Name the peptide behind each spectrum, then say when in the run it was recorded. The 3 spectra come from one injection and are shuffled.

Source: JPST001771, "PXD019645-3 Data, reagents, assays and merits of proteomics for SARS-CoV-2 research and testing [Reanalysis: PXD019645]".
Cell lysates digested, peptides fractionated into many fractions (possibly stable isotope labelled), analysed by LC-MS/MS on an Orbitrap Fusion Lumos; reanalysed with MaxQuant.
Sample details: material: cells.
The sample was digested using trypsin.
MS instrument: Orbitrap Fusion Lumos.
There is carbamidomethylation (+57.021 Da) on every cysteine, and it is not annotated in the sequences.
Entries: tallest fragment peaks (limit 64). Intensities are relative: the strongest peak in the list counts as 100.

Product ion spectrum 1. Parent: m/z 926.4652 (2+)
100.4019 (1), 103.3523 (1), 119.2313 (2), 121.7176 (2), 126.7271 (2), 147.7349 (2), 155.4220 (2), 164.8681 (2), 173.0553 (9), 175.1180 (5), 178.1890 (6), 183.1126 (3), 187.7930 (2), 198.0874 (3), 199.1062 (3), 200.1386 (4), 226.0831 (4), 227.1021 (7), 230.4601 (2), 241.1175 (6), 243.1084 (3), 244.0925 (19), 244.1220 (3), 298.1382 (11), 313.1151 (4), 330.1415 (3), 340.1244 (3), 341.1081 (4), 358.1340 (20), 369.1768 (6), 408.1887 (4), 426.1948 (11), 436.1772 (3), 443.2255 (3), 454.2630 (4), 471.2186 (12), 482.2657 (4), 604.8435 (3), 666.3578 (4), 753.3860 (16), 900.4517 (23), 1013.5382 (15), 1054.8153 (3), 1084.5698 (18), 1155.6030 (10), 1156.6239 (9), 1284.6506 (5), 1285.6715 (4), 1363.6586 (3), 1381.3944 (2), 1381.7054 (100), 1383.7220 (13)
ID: DGANLPEAALFSSYQLR (99%)
Annotation: {"y12": 1381.7054, "y7": 900.4517, "b4": 358.1340, "b3": 244.0925, "y9": 1084.5698, "y6": 753.3860, "y8": 1013.5382, "b5": 471.2186, "internal PEA": 298.1382, "y10": 1155.6030, "b2": 173.0553, "internal PE": 227.1021, "internal PEAA": 369.1768, "y11": 1284.6506, "y1": 175.1180, "y5": 666.3578, "b3-H2O": 226.0831, "b4-NH3": 341.1081, "b4-H2O": 340.1244, "a5": 443.2255, "a4": 330.1415, "internal PE-CO": 199.1062, "internal GAN": 243.1084}
Eluted at 15.3 min

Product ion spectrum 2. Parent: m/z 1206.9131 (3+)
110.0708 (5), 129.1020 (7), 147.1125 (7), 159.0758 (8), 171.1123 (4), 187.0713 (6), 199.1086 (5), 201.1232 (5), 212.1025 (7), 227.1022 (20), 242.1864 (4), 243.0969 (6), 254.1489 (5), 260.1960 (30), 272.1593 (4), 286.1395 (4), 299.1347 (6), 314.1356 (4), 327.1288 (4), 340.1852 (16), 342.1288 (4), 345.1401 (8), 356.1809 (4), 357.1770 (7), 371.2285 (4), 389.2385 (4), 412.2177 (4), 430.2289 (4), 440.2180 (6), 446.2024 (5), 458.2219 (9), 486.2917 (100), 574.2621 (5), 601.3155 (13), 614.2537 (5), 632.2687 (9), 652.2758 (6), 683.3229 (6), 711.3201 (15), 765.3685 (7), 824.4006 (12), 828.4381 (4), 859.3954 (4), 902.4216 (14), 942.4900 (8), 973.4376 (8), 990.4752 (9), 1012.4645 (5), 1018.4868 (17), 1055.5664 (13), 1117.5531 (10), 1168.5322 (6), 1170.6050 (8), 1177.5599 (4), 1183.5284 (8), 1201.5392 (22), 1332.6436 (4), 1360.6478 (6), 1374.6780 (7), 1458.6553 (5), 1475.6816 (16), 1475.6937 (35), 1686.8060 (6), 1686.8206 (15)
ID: ADIGTPSNFQHIGHVGWDPNTGFDLNNLDPELK (99%)
Annotation: {"y4": 486.2917, "b14": 1475.6937, "y2": 260.1960, "internal PE": 227.1022, "internal PEL": 340.1852, "internal PSNFQH": 711.3201, "y15": 1686.8206, "y9": 1055.5664, "y5": 601.3155, "b5": 458.2219, "internal PNTGFD": 632.2687, "y8": 942.4900, "a2": 159.0758, "y10": 1170.6050, "b4": 357.1770, "internal PN": 212.1025, "y1": 147.1125, "y1-H2O": 129.1020, "y12": 1374.6780, "internal PSN": 299.1347, "b11": 1168.5322, "b5-H2O": 440.2180, "b2": 187.0713, "internal PSNFQ": 574.2621, "internal PSNF": 446.2024, "internal TP": 199.1086, "immonium H": 110.0708, "b14-NH3": 1458.6553, "internal DIG": 286.1395, "a3": 272.1593, "a5": 430.2289, "y2-H2O": 242.1864, "internal IG": 171.1123, "internal DPN": 327.1288, "y7": 828.4381, "internal DPE": 342.1288, "y3-H2O": 371.2285, "y3": 389.2385}
Eluted at 14.3 min

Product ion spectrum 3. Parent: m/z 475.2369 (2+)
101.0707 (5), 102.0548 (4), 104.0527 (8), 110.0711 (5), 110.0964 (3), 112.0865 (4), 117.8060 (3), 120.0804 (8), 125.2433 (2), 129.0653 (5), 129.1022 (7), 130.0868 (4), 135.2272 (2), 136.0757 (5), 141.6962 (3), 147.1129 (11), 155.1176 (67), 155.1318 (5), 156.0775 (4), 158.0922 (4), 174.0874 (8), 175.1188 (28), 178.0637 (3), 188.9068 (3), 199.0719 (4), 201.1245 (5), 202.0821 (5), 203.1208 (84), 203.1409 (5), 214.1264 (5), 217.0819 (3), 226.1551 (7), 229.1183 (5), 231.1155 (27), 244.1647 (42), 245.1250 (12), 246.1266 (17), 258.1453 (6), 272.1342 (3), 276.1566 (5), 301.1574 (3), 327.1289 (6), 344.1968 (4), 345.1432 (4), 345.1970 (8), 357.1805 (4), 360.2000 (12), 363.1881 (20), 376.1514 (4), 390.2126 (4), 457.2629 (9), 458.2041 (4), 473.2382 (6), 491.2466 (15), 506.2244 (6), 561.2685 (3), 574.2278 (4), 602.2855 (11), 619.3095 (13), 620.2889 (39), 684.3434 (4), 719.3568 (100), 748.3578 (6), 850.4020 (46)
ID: VMVEQSEK (99%)
Annotation: {"y6": 719.3568, "a2": 203.1208, "y7": 850.4020, "y5": 620.2889, "b2": 231.1155, "y3": 363.1881, "y4(2+)": 246.1266, "y4": 491.2466, "y1": 147.1129, "immonium M": 104.0527, "y1-H2O": 129.1022, "y2-H2O": 258.1453, "y4-H2O": 473.2382, "internal EQS-H2O": 327.1289, "internal VE": 229.1183, "y2": 276.1566, "immonium Q": 101.0707, "internal VE-CO": 201.1245, "y1-NH3": 130.0868, "internal SE-H2O": 199.0719, "internal EQS": 345.1432, "immonium E": 102.0548, "internal SE": 217.0819}
Eluted at 3.4 min